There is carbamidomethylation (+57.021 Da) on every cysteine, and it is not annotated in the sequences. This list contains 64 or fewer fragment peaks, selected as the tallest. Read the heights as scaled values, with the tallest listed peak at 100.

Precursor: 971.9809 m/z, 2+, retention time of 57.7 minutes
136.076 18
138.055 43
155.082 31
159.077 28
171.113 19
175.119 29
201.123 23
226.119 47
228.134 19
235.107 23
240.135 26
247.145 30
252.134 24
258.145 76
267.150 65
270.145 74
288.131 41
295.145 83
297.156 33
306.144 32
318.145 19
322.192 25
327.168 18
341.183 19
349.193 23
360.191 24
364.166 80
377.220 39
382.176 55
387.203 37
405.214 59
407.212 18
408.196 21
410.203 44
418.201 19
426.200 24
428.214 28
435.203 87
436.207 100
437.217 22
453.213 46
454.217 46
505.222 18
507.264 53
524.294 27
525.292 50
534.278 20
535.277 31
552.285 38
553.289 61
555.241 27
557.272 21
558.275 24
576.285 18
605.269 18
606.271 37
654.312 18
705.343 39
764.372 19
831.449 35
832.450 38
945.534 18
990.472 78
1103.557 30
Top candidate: VSPGAAEEVLPEWASCLK
Estimated confidence: strong
PTMs: only the fixed ones
Elemental formula: C86H135N21O28S
Matched intensity: 10%
Backbone bonds with an ion: 5 of 17
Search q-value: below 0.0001
Protein match: Synaptopodin (SYNPO, A0ABI7YHV3)
Stretches of unproven order: V1-G4, A5-V9, P11-E12, W13-A14, S15-K18
Assignments:
* 990.472 = y8
* 507.264 = y4
* 552.285 = y9^2+
* 1103.557 = y9
* 341.183 = b4
* 764.372 = y6

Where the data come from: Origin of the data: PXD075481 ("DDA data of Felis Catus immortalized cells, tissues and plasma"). Source species: Felis catus. The sample: material: brain tissue; health: healthy. Protease: trypsin. MS2 spectra: HCD, acquired on Q Exactive HF.